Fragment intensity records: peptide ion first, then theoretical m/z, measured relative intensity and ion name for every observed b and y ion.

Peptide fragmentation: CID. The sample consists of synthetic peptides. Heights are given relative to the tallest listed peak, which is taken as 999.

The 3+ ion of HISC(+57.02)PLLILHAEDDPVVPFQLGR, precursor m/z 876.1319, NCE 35
251.150	40 b2
345.224	10 y3
411.221	20 b7^2
467.763	20 b8^2
473.283	10 y4
498.213	30 b4
592.834	70 b10^2
620.352	10 y5
628.353	140 b11^2
692.874	100 b12^2
708.350	30 b6
717.404	599 y6
750.387	220 b13^2
790.397	120 y14^2
807.901	839 b14^2
816.473	100 y7
821.434	90 b7
846.939	90 y15^2
856.427	40 b15^2
903.481	30 y16^2
905.961	200 b16^2
915.541	30 y8
934.518	150 b8
955.496	500 b17^2
960.023	20 y17^2
1012.594	779 y9
1047.602	160 b9
1065.091	120 y19^2
1127.621	190 y10
1141.586	30 b20^2
1145.107	20 y20^2
1184.661	30 b10
1188.623	999 y21^2
1198.128	10 b21^2
1226.638	20 b22^2
1242.648	90 y11
1245.165	140 y22^2
1371.690	100 y12
1442.727	90 y13
1579.786	30 y14
1614.794	20 b14
1692.870	20 y15

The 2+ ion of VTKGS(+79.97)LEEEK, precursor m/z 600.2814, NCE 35
276.155	30 y2
405.198	20 y3
500.223	70 y8^2
534.241	50 y4
550.747	999 y9^2
553.238	20 b5
647.325	20 y5
814.323	10 y6
871.344	40 y7
924.407	20 b8
999.439	10 y8

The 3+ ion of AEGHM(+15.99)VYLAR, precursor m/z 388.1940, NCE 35
201.087	110 b2
246.156	40 y2
321.139	30 b6^2
359.240	140 y3
402.671	40 b7^2
459.213	10 b8^2
481.747	999 y8^2
522.303	70 y4
546.269	70 y9^2
641.271	20 b6

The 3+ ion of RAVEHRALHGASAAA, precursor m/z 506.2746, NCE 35
161.092	13 y2
447.220	999 y6
456.257	115 b4
467.272	141 b8^2
531.284	115 y11^2
535.802	128 b9^2
564.313	26 b10^2
584.279	13 y7
599.831	115 b11^2
643.347	51 b12^2
678.866	449 b13^2
714.384	128 b14^2

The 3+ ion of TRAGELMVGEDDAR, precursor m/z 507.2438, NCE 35
175.119	10 y1
246.156	40 y2
303.130	20 y5^2
314.674	30 b6^2
331.641	110 y6^2
361.183	30 y3
380.195	250 b7^2
381.175	599 y7^2
429.729	889 b8^2
446.695	80 y8^2
458.239	320 b9^2
476.210	170 y4
515.257	30 b5
522.761	110 b10^2
580.274	50 b11^2
605.253	200 y5
628.341	90 b6
631.788	20 y12^2
637.788	100 b12^2
662.274	999 y6
673.306	40 b13^2
759.382	380 b7
761.342	240 y7
858.450	70 b8
892.383	10 y8
915.472	10 b9

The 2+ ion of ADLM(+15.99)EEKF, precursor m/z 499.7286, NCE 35
166.086	480 y1
187.071	120 b2
276.637	20 y4^2
294.181	410 y2
300.155	120 b3
350.155	20 y5^2
406.697	999 y6^2
417.189	290 b7^2
423.224	190 y3
447.191	290 b4
464.210	100 y7^2
552.266	350 y4
576.233	180 b5
699.302	440 y5
705.276	679 b6
812.386	410 y6
833.371	769 b7
927.413	60 y7

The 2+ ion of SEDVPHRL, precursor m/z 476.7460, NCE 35
217.082	90 b2
261.661	60 y4^2
288.203	50 y2
311.195	40 y5^2
332.109	430 b3
333.148	50 b6^2
368.709	90 y6^2
411.199	120 b7^2
425.262	50 y3
431.177	160 b4
433.230	20 y7^2
522.315	999 y4
621.383	100 y5
665.289	30 b6
736.410	130 y6

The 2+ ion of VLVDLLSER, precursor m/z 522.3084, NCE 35
175.119	20 y1
213.160	340 b2
304.162	60 y2
312.228	100 b3
391.194	330 y3
416.232	70 y7^2
427.255	60 b4
472.774	20 y8^2
504.278	230 y4
540.339	130 b5
617.362	100 y5
653.423	230 b6
732.389	380 y6
740.455	40 b7
831.457	999 y7
869.498	30 b8
944.541	30 y8

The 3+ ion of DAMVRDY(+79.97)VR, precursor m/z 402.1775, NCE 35
175.119	10 y1
187.071	130 b2
274.187	30 y2
316.626	10 y4^2
318.112	40 b3
344.658	60 b6^2
394.676	130 y5^2
444.210	470 y6^2
509.731	999 y7^2
545.249	20 y8^2
632.244	20 y4

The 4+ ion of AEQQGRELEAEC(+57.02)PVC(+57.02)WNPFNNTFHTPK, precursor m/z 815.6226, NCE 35
457.204	20 b4
521.252	50 b9^2
556.770	80 b10^2
620.295	210 y15^3
621.291	110 b11^2
670.327	20 b6
673.638	200 y16^3
701.307	310 b12^2
716.652	30 y17^3
730.388	10 y6
740.331	10 y18^3
751.862	20 y12^2
783.346	20 y19^3
799.369	50 b7
831.878	40 y13^2
879.383	10 b15^2
881.412	50 y14^2
912.453	40 b8
929.938	999 y15^2
935.095	40 y23^3
972.422	30 b16^2
977.782	60 y24^3
1009.954	320 y16^2
1020.468	70 y25^3
1041.496	70 b9
1074.475	110 y17^2
1109.994	70 y18^2
1112.533	50 b10
1174.515	50 y19^2
1241.576	60 b11
1401.606	30 b12